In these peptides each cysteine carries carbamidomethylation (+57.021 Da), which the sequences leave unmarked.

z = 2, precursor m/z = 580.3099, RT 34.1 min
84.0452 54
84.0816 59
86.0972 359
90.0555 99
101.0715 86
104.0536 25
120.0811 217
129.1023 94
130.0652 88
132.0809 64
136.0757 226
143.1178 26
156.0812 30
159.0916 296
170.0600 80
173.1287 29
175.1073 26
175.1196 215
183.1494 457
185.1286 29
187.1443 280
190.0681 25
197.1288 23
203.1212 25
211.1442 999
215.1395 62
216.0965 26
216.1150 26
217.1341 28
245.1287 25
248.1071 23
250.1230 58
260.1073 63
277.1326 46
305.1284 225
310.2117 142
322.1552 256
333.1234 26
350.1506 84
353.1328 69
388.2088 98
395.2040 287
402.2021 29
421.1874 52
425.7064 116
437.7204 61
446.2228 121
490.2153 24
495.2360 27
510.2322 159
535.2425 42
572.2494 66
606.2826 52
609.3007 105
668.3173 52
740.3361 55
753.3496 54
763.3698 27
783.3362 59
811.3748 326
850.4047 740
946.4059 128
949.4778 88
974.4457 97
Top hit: PLVPFASGSER (99%)
Modifications: none; Formula: C52H82N14O16; Precursor error: +1.7 ppm; Explained intensity: 46%; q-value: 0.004; Protein's organism: Myxococcus xanthus; Residues the ladder does not order: P1-L2, S7-E10
Peak labels:
84.0452 54 E-H2O immonium
84.0816 59 none
86.0972 359 L/I immonium
90.0555 99 none
101.0715 86 none
104.0536 25 none
120.0811 217 F immonium
129.1023 94 none
130.0652 88 none
132.0809 64 none
136.0757 226 none
143.1178 26 none
156.0812 30 none
159.0916 296 none
170.0600 80 none
173.1287 29 none
175.1073 26 none
175.1196 215 y1
183.1494 457 a2
185.1286 29 none
187.1443 280 none
190.0681 25 none
197.1288 23 internal VP
203.1212 25 none
211.1442 999 b2
215.1395 62 none
216.0965 26 internal ASG
216.1150 26 none
217.1341 28 internal PF-CO
245.1287 25 internal PF
248.1071 23 none
250.1230 58 none
260.1073 63 none
277.1326 46 none
305.1284 225 none
310.2117 142 b3
322.1552 256 none
333.1234 26 none
350.1506 84 none
353.1328 69 none
388.2088 98 none
395.2040 287 none
402.2021 29 none
421.1874 52 none
425.7064 116 y8^2
437.7204 61 none
446.2228 121 none
490.2153 24 none
495.2360 27 none
510.2322 159 none
535.2425 42 y5
572.2494 66 none
606.2826 52 y6
609.3007 105 none
668.3173 52 none
740.3361 55 none
753.3496 54 y7
763.3698 27 none
783.3362 59 none
811.3748 326 none
850.4047 740 y8
946.4059 128 none
949.4778 88 y9
974.4457 97 none

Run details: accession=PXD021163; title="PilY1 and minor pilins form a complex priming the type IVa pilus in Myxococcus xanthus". Taxonomy: Myxococcus xanthus DK 1622. Conditions of this sample: strain: DK1622 derivative. The sample was digested using trypsin. Which instrument? Q Exactive.